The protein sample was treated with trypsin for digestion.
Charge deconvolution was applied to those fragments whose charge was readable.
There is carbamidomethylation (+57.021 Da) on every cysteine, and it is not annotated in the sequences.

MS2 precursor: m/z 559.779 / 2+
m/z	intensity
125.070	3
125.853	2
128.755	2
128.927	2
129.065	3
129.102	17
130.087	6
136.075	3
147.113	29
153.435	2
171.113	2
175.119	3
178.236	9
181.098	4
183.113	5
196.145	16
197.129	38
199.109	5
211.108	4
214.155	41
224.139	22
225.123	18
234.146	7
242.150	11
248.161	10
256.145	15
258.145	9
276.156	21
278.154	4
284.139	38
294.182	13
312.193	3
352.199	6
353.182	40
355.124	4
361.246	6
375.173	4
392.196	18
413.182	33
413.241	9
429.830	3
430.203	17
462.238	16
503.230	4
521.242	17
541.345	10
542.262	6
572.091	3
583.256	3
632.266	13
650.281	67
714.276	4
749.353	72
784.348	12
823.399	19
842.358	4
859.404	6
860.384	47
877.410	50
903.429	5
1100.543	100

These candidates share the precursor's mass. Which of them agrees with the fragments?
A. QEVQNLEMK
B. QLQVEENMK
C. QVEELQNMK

QLQVEENMK, listed as B. In terms of matched b and y ions, the counts are 2 for A, 8 for B and 3 for C.

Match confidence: almost certain, 99%
Annotation:
y1-H2O+	129.10
y1-NH3+	130.09
y1+	147.11
a2+	214.16
b2-H2O+	224.14
b2-NH3+	225.12
b2+	242.15
y2+	278.15
b3-H2O+	352.20
b3-NH3+	353.18
y3+	392.20
y7-H2O++	430.20
y4-H2O+	503.23
y4+	521.24
y5-H2O+	632.27
y5+	650.28
y6+	749.35
b7-H2O+	823.40
y7-H2O+	859.40
y7-NH3+	860.38
y7+	877.41